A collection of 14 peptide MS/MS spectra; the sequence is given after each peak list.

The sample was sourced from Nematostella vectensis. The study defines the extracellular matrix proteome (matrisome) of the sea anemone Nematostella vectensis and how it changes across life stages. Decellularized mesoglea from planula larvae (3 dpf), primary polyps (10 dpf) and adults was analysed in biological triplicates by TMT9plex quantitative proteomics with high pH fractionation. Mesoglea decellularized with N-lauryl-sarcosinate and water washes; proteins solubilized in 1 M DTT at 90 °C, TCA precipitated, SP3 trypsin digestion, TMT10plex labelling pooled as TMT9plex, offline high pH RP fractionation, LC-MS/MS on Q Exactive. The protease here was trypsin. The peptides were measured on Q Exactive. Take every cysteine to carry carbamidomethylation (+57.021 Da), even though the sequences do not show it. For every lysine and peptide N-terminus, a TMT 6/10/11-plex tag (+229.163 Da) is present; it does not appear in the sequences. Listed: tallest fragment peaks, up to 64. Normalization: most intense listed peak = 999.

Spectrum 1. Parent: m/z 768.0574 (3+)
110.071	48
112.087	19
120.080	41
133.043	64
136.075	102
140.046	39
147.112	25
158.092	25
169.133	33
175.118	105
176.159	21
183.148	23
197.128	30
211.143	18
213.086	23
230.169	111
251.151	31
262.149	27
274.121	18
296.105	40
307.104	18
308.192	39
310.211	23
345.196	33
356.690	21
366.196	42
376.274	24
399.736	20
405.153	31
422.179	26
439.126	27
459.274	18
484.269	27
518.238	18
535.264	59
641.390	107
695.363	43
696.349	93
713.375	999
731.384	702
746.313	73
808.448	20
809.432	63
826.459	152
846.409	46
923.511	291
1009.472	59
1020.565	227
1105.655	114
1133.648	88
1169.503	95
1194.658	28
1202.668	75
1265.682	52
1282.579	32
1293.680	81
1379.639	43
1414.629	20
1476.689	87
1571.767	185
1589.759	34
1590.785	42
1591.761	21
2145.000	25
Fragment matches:
112.087,immonium R-NH3
133.043,immonium C(cam)
136.075,immonium Y
158.092,y1-NH3
169.133,internal PV-CO
175.118,y1
183.148,internal LP-CO
197.128,internal PV
211.143,internal LP
213.086,internal PD
230.169,intact tag
251.151,b2 2+
262.149,y2
274.121,internal IC
310.211,internal PVL
345.196,b1
366.196,y6 2+
405.153,y3-NH3
422.179,y3
439.126,internal CYD
484.269,b2-NH3
518.238,y4-NH3
535.264,y4
695.363,b4-H2O
696.349,b4-NH3
713.375,b4
731.384,y6
746.313,internal PPICYD
808.448,b5-H2O
809.432,b5-NH3
826.459,b5
846.409,y7
923.511,b6
1009.472,y8
1020.565,b7
1105.655,a8
1133.648,b8
1169.503,y9
1265.682,a9
1282.579,y10
1293.680,b9
1379.639,y11
1476.689,y12
1571.767,b11
Proposed peptide: DRPDLPPICYDPVLCSR 0.99
Error: +2.4 ppm
Matched intensity: 86%
Residues the ladder does not order: P3-D4, P12-V13

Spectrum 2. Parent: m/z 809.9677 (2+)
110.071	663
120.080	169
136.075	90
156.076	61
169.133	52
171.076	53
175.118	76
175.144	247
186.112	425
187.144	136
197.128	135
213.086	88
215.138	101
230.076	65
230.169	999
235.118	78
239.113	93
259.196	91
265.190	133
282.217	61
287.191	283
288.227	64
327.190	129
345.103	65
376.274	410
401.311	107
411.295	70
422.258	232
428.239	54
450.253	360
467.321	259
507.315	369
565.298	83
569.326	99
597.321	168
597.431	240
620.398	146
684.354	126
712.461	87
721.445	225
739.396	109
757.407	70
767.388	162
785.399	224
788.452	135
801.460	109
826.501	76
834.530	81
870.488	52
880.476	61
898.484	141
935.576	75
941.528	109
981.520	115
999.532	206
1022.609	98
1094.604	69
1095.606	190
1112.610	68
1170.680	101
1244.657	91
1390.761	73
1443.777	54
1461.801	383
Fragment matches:
120.080,immonium F
136.075,immonium Y
187.144,internal TL-CO
197.128,internal TL-H2O
215.138,internal TL
230.169,intact tag
259.196,a1
287.191,b1
376.274,y1
422.258,a2
450.253,b2
507.315,y2
569.326,a3
597.321,b3
620.398,y3
684.354,b4
721.445,y4
757.407,a5
767.388,b5-H2O
785.399,b5
834.530,y5
870.488,a6
880.476,b6-H2O
898.484,b6
935.576,y6
981.520,b7-H2O
999.532,b7
1022.609,y7
1094.604,b8-H2O
1112.610,b8
Proposed peptide: GYFSTLTIMK 0.99
Error: +0.2 ppm
Matched intensity: 54%
Residues the ladder does not order: none

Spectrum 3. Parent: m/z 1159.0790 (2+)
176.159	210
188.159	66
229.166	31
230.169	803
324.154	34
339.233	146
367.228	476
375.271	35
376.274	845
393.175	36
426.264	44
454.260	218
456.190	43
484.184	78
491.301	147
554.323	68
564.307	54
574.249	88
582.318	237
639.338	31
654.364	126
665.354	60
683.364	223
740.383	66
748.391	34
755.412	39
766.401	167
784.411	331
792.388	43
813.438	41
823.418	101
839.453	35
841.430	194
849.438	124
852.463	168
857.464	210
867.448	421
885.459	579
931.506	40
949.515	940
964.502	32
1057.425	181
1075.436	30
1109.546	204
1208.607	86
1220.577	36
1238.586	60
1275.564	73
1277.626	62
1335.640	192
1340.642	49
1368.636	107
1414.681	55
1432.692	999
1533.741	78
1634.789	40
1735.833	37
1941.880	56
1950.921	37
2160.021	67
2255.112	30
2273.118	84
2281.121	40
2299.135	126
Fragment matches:
230.169,intact tag
324.154,internal PPE
339.233,a1
367.228,b1
376.274,y1
426.264,a2
454.260,b2
456.190,internal CPPT
484.184,internal PPEC
491.301,y2
554.323,a3
564.307,b3-H2O
574.249,internal PPTYD
582.318,b3
654.364,y3
665.354,b4-H2O
683.364,b4
755.412,y4
766.401,b5-H2O
784.411,b5
852.463,y5
857.464,a6
867.448,b6-H2O
885.459,b6
931.506,y6-H2O
949.515,y6
964.502,b7-H2O
1109.546,y7
1208.607,b9
1220.577,y8-H2O
1238.586,y8
1335.640,y9
1340.642,a10
1368.636,b10
1414.681,y10-H2O
1432.692,y10
1533.741,y11
1634.789,y12
1735.833,y13
1941.880,b15
1950.921,y15
Proposed peptide: HSQTTTPPECPPTYDK 0.99
Error: -1.2 ppm
Matched intensity: 83%
Residues the ladder does not order: none

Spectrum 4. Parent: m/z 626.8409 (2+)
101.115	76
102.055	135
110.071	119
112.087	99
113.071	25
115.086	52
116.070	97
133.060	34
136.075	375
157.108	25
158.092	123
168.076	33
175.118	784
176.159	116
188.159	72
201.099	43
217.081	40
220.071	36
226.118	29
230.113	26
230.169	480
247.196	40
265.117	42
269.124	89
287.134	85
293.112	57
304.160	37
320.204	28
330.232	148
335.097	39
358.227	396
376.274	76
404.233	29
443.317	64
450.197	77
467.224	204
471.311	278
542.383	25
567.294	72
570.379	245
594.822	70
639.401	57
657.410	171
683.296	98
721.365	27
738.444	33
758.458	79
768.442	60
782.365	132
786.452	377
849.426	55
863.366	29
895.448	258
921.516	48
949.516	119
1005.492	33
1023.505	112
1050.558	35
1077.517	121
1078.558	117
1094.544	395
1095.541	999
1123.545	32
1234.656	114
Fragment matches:
102.055,immonium E
112.087,immonium R-NH3
136.075,immonium Y
157.108,y1-H2O
158.092,y1-NH3
175.118,y1
217.081,internal SE
230.169,intact tag
265.117,internal EY-CO
287.134,y2-NH3
293.112,internal EY
304.160,y2
330.232,a1
358.227,b1
443.317,a2
450.197,y3-NH3
467.224,y3
471.311,b2
542.383,a3
570.379,b3
639.401,b4-H2O
657.410,b4
683.296,y5
758.458,a5
768.442,b5-H2O
782.365,y6
786.452,b5
895.448,y7
921.516,a6
949.516,b6
1050.558,a7
1078.558,b7
Proposed peptide: QLVSEYER 0.99
Error: +0.8 ppm
Matched intensity: 63%
Residues the ladder does not order: none

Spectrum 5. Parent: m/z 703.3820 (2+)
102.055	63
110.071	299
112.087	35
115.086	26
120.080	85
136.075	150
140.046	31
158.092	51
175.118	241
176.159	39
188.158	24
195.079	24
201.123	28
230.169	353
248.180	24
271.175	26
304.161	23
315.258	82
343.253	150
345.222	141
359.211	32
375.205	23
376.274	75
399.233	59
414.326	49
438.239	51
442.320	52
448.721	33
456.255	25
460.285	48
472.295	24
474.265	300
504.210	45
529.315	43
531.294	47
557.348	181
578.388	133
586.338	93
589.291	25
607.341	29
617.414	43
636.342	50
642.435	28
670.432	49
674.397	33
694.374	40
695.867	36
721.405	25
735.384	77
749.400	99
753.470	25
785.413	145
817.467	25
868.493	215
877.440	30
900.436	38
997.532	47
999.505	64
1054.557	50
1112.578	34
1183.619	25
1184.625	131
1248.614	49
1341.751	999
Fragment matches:
102.055,immonium E
112.087,immonium R-NH3
158.092,y1-NH3
175.118,y1
230.169,intact tag
271.175,y2-NH3
315.258,a1
343.253,b1
345.222,y3
414.326,a2
442.320,b2
456.255,y4-H2O
474.265,y4
557.348,b3
589.291,y5
642.435,a4
670.432,b4
694.374,prec-H2O 2+
753.470,b5-CH4SO
785.413,y7-CH4SO
817.467,b5
868.493,b6-CH4SO
900.436,y8-CH4SO
997.532,b7-CH4SO
999.505,y9-CH4SO
1054.557,b8-CH4SO
Proposed peptide: LVDLM[+15.9949]DEGIR 0.99
Error: +0.6 ppm
Matched intensity: 44%
Residues the ladder does not order: G8-I9

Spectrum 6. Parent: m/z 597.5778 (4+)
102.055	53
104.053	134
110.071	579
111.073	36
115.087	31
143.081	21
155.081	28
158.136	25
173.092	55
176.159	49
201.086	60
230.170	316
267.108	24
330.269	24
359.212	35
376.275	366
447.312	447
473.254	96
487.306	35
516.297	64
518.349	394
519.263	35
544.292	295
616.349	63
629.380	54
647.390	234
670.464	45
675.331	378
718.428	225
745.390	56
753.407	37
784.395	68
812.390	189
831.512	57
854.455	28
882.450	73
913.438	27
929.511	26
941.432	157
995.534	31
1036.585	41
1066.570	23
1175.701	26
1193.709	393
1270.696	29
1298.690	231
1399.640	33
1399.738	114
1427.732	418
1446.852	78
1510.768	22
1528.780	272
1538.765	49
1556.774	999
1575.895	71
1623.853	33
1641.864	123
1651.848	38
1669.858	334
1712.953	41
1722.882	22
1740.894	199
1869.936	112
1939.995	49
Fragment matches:
102.055,immonium E
104.053,immonium M
110.071,immonium H
111.073,immonium H isotope
115.087,internal AA-CO
143.081,internal AA
173.092,internal AE-CO
201.086,internal AE
230.170,intact tag
267.108,internal HE
359.212,b1
376.275,y1
447.312,y2
473.254,b2
487.306,internal EK
516.297,a3
518.349,y3
544.292,b3
616.349,internal EKE
629.380,y4-H2O
647.390,y4
675.331,b4
718.428,y5
745.390,internal EKEE
753.407,internal HEKE
784.395,a5
812.390,b5
831.512,y6
913.438,a6
941.432,b6
1270.696,a7
1298.690,b7
1399.738,a8
1427.732,b8
1446.852,y9
1528.780,a9
1538.765,b9-H2O
1556.774,b9
1575.895,y10
1641.864,a10
1651.848,b10-H2O
1669.858,b10
1712.953,y11
1722.882,b11-H2O
1740.894,b11
1869.936,b12
Proposed peptide: ENAMHEKEELAEAAK 0.99
Error: +2.1 ppm
Matched intensity: 89%
Residues the ladder does not order: none

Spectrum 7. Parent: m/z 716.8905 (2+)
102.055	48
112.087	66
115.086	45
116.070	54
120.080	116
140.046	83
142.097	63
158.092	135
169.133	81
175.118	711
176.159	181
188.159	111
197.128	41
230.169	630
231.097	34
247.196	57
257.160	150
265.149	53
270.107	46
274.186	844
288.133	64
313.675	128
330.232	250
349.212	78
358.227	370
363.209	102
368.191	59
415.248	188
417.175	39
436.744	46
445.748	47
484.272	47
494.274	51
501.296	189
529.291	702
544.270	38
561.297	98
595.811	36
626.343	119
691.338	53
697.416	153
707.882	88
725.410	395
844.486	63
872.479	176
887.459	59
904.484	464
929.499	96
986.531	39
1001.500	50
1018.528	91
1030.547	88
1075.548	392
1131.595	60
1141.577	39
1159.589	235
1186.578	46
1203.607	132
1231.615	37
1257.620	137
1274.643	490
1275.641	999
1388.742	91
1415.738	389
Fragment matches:
102.055,immonium E
112.087,immonium R-NH3
120.080,immonium F
158.092,y1-NH3
169.133,internal PV-CO
175.118,y1
197.128,internal PV
230.169,intact tag
231.097,internal TE
257.160,y2-NH3
274.186,y2
330.232,a1
358.227,b1
368.191,internal GNPV
415.248,b2
501.296,a3
529.291,b3
544.270,y5-NH3
561.297,y5
626.343,b4
691.338,y6-NH3
697.416,a5
707.882,prec-H2O 2+
725.410,b5
844.486,a6
872.479,b6
887.459,y8-NH3
904.484,y8
929.499,b7
1001.500,y9-NH3
1018.528,y9
1030.547,b8
1075.548,y10
1131.595,a9
1141.577,b9-H2O
1159.589,b9
Proposed peptide: QGNPVFGTEVR 0.99
Error: -0.6 ppm
Matched intensity: 67%
Residues the ladder does not order: none

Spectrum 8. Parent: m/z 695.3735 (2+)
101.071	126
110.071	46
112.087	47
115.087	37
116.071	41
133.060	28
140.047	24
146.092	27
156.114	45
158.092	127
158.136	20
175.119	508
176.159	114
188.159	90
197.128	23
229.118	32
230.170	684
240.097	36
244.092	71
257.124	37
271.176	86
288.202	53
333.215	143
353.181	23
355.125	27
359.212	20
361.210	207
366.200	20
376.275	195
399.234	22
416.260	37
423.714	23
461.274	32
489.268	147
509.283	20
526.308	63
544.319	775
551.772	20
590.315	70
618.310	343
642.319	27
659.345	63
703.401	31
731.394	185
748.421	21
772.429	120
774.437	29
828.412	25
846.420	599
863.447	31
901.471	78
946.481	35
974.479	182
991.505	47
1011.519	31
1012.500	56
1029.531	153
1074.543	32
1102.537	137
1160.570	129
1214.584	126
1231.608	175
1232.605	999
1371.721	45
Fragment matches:
101.071,immonium Q
112.087,immonium R-NH3
158.092,y1-NH3
175.119,y1
229.118,internal LD
230.170,intact tag
244.092,internal DQ
257.124,internal QQ
271.176,y2-NH3
288.202,y2
333.215,a1
361.210,b1
399.234,y3-NH3
416.260,y3
461.274,a2
489.268,b2
526.308,y4-H2O
544.319,y4
590.315,a3
618.310,b3
642.319,y5-NH3
659.345,y5
703.401,a4
731.394,b4
772.429,y6
828.412,b5-H2O
846.420,b5
901.471,y7
946.481,a6
974.479,b6
1011.519,y8-H2O
1012.500,y8-NH3
1029.531,y8
1074.543,a7
1102.537,b7
Proposed peptide: MQELDQQLR 0.99
Error: +2.8 ppm
Matched intensity: 68%
Residues the ladder does not order: none

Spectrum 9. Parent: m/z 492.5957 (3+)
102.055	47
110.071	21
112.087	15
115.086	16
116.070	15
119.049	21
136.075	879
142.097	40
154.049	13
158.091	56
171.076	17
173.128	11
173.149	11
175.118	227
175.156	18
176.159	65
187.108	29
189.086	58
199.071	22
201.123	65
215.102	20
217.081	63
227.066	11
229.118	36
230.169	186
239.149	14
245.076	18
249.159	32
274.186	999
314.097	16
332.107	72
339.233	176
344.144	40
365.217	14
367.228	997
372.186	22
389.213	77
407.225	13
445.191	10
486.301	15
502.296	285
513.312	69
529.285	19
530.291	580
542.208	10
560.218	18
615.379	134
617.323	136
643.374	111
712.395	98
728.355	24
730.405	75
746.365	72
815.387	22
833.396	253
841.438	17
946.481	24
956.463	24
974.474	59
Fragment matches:
102.055,immonium E
110.071,immonium H
112.087,immonium R-NH3
136.075,immonium Y
158.091,y1-NH3
173.128,internal LS-CO
175.118,y1
187.108,internal DV-CO
189.086,internal SE-CO
199.071,internal SE-H2O
201.123,internal LS
215.102,internal DV
217.081,internal SE
227.066,internal ED-H2O
229.118,internal DL
230.169,intact tag
245.076,internal ED
274.186,y2
314.097,internal SED-H2O
332.107,internal SED
339.233,a1
344.144,internal DLD
367.228,b1
372.186,y3-NH3
389.213,y3
445.191,internal LSED
502.296,y4
530.291,b2
615.379,a3
617.323,y5
643.374,b3
712.395,b4-H2O
728.355,y6-H2O
730.405,b4
746.365,y6
815.387,y7-H2O
833.396,y7
841.438,b5-H2O
946.481,y8
956.463,b6-H2O
974.474,b6
Proposed peptide: HYLSEDLDVR 0.99
Error: +2.3 ppm
Matched intensity: 94%
Residues the ladder does not order: none

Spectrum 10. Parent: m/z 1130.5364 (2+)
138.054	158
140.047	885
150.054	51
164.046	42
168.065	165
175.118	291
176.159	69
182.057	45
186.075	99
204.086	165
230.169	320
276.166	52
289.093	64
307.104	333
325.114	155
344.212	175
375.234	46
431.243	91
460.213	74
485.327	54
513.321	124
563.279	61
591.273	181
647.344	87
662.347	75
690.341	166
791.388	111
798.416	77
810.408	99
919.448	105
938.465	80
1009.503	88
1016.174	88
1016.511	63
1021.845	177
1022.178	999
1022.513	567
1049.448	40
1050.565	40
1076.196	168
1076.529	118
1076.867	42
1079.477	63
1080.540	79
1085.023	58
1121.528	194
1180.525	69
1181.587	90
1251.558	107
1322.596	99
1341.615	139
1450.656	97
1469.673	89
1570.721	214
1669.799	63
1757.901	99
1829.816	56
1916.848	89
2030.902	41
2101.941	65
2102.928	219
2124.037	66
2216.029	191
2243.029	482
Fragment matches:
175.118,y1
230.169,intact tag
276.166,y2
344.212,b1
375.234,y3
431.243,b2
563.279,a3
591.273,b3
647.344,y6
662.347,a4
690.341,b4
791.388,b5
810.408,y7
919.448,b6
938.465,y8
1009.503,y9
1079.477,b7
1080.540,y10
1121.528,prec-H2O 2+
1180.525,b8
1181.587,y11
1251.558,b9
1322.596,b10
1341.615,y12
1450.656,b11
1469.673,y13
1570.721,y14
1669.799,y15
1829.816,y16
1916.848,y17
Proposed peptide: NSCVTQCTAAQYGNTVTR 0.99
Error: +0.3 ppm
Matched intensity: 36%
Residues the ladder does not order: G13-T15

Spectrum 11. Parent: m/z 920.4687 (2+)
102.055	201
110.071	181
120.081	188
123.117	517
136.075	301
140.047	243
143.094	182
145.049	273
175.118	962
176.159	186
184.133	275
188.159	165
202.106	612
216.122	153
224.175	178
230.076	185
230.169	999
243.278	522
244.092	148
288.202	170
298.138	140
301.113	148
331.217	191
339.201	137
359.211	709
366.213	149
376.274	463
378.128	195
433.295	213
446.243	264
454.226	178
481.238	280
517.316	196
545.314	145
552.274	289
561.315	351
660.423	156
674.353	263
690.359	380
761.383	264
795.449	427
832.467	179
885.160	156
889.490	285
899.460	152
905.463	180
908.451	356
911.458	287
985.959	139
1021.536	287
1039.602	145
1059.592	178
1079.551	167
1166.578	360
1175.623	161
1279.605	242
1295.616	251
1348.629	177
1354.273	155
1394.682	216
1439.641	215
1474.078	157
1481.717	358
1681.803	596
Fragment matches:
102.055,immonium E
120.081,immonium F
175.118,y1
230.169,intact tag
288.202,y2
331.217,a1
359.211,b1
446.243,b2
517.316,a3
545.314,b3
561.315,y4
674.353,b4
690.359,y5
761.383,b5
908.451,b6
911.458,prec-H2O 2+
1021.536,b7
1079.551,y8
1166.578,y9
1295.616,y10
1394.682,y11
1439.641,b10
1481.717,y12
Proposed peptide: ESVESFIEECIIR 0.99
Error: -3.2 ppm
Matched intensity: 44%
Residues the ladder does not order: none

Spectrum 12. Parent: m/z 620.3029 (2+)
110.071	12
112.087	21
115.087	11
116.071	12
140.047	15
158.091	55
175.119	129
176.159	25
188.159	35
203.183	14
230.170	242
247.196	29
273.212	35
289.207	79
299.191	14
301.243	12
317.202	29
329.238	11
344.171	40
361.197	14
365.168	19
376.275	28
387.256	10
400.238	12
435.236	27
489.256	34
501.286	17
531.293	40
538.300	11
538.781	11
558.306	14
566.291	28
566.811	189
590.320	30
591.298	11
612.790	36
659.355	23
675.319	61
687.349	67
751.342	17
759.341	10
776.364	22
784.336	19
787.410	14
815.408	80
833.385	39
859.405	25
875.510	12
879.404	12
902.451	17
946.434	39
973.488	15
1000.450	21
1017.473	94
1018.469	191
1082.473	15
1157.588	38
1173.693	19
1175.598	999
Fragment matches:
112.087,immonium R-NH3
158.091,y1-NH3
175.119,y1
230.170,intact tag
289.207,a1
317.202,b1
344.171,y2-NH3
361.197,y2
400.238,b2-CH4SO
489.256,y3
501.286,b3-CH4SO
558.306,b4-CH4SO
675.319,y5
687.349,b5-CH4SO
751.342,b5
759.341,y6-NH3
776.364,y6
815.408,b6-CH4SO
859.405,y7-CH4SO
879.404,b6
Proposed peptide: SM[+15.9949]TGEQWR 0.99
Error: -0.3 ppm
Matched intensity: 31%
Residues the ladder does not order: G4-E5

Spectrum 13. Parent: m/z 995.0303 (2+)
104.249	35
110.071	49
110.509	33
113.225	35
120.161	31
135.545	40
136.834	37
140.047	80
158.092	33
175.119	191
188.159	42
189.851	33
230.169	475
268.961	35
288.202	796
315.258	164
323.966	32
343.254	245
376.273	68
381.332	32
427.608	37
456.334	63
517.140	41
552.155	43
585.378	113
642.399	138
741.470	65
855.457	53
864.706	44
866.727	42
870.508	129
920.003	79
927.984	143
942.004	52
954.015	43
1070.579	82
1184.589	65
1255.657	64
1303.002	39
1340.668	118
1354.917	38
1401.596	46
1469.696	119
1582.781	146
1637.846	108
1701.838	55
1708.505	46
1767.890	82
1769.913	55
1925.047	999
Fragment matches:
158.092,y1-NH3
175.119,y1
230.169,intact tag
288.202,y2
315.258,a1
343.254,b1
456.334,b2
585.378,b3
642.399,b4
741.470,b5
870.508,b6
1070.579,b8
1184.589,y11-CH4SO
1255.657,b10
1340.668,y13-CH4SO
1637.846,b14-CH4SO
1701.838,b14
Proposed peptide: IIEGVEAENAM[+15.9949]LADLR 0.99
Error: +0.5 ppm
Matched intensity: 52%
Residues the ladder does not order: A7-E8, N9-A10, M11-D14

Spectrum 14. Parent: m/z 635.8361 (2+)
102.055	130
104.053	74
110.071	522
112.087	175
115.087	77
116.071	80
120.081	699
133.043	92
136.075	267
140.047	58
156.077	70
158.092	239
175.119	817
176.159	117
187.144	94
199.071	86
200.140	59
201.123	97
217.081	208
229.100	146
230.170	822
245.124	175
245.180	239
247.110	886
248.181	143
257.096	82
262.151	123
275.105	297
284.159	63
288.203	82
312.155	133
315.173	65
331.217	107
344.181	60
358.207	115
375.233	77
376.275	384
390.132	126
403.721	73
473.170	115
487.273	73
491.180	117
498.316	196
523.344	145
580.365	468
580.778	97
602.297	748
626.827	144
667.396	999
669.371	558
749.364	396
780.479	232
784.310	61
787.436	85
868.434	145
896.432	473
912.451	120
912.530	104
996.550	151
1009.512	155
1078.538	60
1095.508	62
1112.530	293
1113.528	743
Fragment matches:
102.055,immonium E
112.087,immonium R-NH3
120.081,immonium F
158.092,y1-NH3
175.119,y1
230.170,intact tag
245.124,y2-NH3
262.151,y2
331.217,a1
358.207,y3-NH3
375.233,y3
487.273,b2
602.297,b3
626.827,prec-H2O 2+
669.371,y5
749.364,b4
868.434,a5
896.432,b5
912.451,y7
1009.512,b6
1078.538,b7-H2O
Proposed peptide: EQDFFLSR 0.99
Error: +1.6 ppm
Matched intensity: 43%
Residues the ladder does not order: none